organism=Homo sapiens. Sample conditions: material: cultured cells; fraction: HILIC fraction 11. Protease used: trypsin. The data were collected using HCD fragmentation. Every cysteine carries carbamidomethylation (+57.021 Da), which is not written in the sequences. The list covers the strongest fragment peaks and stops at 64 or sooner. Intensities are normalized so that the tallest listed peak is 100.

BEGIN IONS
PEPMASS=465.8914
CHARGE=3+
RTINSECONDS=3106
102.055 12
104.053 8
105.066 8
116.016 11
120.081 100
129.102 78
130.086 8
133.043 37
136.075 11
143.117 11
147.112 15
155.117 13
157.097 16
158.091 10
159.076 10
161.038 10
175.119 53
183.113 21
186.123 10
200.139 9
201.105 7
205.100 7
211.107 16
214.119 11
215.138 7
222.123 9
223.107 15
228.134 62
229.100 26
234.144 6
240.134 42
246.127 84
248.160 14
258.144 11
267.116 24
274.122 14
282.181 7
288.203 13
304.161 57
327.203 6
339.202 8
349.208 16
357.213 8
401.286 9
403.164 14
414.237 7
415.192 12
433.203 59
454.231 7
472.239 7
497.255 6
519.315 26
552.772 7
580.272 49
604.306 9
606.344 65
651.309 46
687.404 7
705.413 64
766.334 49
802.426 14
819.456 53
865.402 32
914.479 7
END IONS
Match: CLEKVDAFEER - confident, 99%
Formula: C59H94N16O21S
Theoretical neutral mass: 1394.6500 Da
Mass error: +1.7 ppm
Protein's organism: Homo sapiens
Order taken from the database: C1-L2
Ion assignments: 120.081 immonium F, 246.127 a(2), 433.203 y(3), 304.161 y(2), 175.119 y(1), 766.334 y(6), 580.272 y(4), 651.309 y(5), 240.134 internal EK-H2O, 133.043 a(1), 865.402 y(7), 403.164 b(3), 274.122 b(2), 415.192 y(3)-H2O, 102.055 immonium E, 258.144 internal EK, 158.091 y(1)-NH3, 339.202 internal EKV-H2O, 357.213 internal EKV, 414.237 internal KVDA, 552.772 y(9)-H2O++, 472.239 internal EKVD, 497.255 y(8)++